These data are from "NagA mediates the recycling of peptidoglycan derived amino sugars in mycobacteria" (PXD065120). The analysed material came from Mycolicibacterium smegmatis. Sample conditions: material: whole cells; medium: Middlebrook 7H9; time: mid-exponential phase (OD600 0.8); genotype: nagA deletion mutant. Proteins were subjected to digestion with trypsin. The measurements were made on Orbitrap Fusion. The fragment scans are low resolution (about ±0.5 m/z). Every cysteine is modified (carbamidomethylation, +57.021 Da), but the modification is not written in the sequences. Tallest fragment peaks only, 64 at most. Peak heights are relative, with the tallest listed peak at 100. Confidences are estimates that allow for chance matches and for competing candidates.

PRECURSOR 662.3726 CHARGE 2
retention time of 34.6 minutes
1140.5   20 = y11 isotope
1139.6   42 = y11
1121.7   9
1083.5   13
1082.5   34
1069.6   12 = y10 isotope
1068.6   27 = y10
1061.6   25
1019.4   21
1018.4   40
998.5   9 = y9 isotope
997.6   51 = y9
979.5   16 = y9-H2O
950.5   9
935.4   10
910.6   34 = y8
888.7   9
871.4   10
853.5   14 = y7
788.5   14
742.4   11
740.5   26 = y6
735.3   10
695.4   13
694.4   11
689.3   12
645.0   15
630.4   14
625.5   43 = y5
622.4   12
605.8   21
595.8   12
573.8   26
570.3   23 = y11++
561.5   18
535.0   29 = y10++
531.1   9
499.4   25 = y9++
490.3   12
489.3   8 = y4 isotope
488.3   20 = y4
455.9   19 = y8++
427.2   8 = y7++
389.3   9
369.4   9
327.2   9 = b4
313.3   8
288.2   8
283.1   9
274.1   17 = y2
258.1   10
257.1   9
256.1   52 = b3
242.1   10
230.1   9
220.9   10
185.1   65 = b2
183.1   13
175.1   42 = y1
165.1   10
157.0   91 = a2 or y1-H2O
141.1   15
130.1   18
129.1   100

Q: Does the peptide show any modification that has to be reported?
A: No, there is none to report.

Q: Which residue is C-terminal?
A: Arginine, R.

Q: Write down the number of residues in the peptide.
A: The peptide is 13 residues long.

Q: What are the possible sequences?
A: AIAASGIDHTIVR - 0.99